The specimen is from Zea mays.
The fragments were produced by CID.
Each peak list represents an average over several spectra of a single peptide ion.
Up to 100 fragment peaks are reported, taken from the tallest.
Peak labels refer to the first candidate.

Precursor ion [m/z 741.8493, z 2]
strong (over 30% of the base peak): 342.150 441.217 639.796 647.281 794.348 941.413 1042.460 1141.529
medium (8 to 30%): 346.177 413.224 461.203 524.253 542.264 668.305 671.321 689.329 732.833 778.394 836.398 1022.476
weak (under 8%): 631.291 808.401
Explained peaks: y3 +GNR at 346.177; y4 +N(+0.98) at 461.203; y5 +W at 647.281; y6 +F at 794.348; y7 +F at 941.413; y8 +T at 1042.460; y9 +V at 1141.529; y10 2+ +H at 639.796; y11 2+ +G at 668.305; b3 +FGH at 342.150; b4 +V at 441.217; b5 +T at 542.264; b6 +F at 689.329; b7 +F at 836.398; b8 +W at 1022.476; b5-H2O at 524.253; b6-H2O at 671.321; a4 at 413.224; a7 at 808.401; precursor-H2O 2+ at 732.833
Rank 1: FGHVTFFWN(+0.98)GNR - 0.95
Chemical formula: C71H91N19O17
Calculated mass: 1481.6840 Da
Intensity explained: 96%
Backbone bonds with an ion: 9 of 11
Protein's organism: Zea mays
Residues whose order the peaks leave open: G10-R12